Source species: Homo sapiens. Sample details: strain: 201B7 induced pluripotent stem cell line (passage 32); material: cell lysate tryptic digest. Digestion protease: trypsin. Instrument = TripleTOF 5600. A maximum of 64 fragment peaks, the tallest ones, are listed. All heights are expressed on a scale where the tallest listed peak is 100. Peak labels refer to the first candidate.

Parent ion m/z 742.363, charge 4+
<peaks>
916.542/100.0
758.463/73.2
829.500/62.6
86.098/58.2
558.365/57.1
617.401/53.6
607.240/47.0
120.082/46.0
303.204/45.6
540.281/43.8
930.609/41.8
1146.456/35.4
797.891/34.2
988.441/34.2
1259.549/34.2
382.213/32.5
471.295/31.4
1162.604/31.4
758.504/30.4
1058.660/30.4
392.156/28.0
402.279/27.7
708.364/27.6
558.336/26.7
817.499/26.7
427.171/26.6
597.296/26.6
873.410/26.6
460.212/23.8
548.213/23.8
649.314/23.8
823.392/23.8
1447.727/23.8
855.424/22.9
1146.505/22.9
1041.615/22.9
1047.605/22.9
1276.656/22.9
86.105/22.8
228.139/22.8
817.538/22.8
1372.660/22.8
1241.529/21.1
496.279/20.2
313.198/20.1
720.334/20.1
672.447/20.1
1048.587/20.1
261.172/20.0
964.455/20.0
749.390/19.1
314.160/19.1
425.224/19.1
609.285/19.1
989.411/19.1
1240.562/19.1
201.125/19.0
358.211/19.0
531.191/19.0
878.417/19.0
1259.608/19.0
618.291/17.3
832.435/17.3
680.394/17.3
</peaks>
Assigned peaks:
y_3+: 303.204
y_4+: 402.279
y_6+: 558.365
y_8+: 758.463
y_9+: 829.500
y_10+: 916.542
y_11+: 1047.605
y_12+: 1162.604
y_13+: 1276.656
y_15+: 1447.727
y_16++: 797.891
b_6+: 540.281
b_11+: 1146.505
b_12+: 1259.608
b_13+: 1372.660
a_3+: 228.139
int PGNLSQ: 597.296
immonium L/I: 86.098
immonium F: 120.082
Best hit: ASPGNLSQFEDILFGNNDMSASIGVVGVK
P(correct): 99%
Monoisotopic mass: 2965.4491 Da
From protein: DNA mismatch repair protein Msh2 (MSH2, P43246)
Position in protein: 123-151
Protein's organism: Homo sapiens
Order not fixed by the main ion series: A1-L6, S7-D11, G15-N16, S22-I23, G24-V25, G27-K29